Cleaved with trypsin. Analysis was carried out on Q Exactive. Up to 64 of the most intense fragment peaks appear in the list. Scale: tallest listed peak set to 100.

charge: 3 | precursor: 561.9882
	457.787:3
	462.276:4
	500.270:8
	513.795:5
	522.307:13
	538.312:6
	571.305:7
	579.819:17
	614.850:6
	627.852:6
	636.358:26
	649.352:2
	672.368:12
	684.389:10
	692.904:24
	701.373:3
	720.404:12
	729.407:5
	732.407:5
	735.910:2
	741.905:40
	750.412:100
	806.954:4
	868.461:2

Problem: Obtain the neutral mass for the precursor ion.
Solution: A neutral mass of 1682.943 Da follows from (m/z − 1.00728) × 3.

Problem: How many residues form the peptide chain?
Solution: The peptide has 15 residues.

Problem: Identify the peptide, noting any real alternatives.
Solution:
1. AIDLIDEAGSRVRLR, probability 99%

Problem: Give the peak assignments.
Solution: 457.79: y8++ | 513.80: y9-NH3++ | 522.31: y9++ | 538.31: y14+++ | 571.31: b11++ | 579.82: y10++ | 627.85: y11-NH3++ | 636.36: y11++ | 684.39: y12-NH3++ | 692.90: y12++ | 741.91: y13-NH3++ | 750.41: y13++ | 806.95: y14++